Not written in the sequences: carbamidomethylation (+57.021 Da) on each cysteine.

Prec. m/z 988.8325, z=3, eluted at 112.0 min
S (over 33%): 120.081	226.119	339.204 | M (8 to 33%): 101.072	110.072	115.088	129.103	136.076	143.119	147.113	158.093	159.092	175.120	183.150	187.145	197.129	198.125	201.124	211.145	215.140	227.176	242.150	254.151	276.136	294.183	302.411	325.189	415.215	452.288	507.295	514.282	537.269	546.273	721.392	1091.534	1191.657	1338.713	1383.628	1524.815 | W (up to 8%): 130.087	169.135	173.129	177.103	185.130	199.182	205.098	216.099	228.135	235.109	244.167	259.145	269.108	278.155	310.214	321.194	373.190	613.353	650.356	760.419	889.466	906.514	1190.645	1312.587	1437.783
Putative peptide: VGFQSFFSLIAGLTIACNDYFVVHMK
Est. probability: 0.90
Error: +1.4 ppm | Bond coverage: 8 of 25 | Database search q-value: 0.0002 | Protein match: Protein S100-A10 (S100A10, P60903)
Annotated peaks:
m/z 101.072: Imm-Q
m/z 110.072: Imm-H
m/z 120.081: Imm-F
m/z 129.103: a2
m/z 130.087: y1-NH3
m/z 136.076: Imm-Y
m/z 147.113: y1
m/z 242.150: int IAG
m/z 278.155: y2
m/z 415.215: y3
m/z 514.282: y4
m/z 613.353: y5
m/z 760.419: y6
m/z 1312.587: y10
m/z 1383.628: y11

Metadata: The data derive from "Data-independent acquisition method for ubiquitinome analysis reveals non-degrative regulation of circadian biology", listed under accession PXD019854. Derived from Homo sapiens. Sample conditions: strain: U2OS; material: cells; treatment: MG132 (proteasome inhibitor); dose: 10 µM; time: 4 h; medium: DMEM with 10% fetal bovine serum; extract: diGly (K-ε-GG) antibody enrichment; fraction: pool P1. Protease for the digest: trypsin. Measured on Q Exactive (HCD).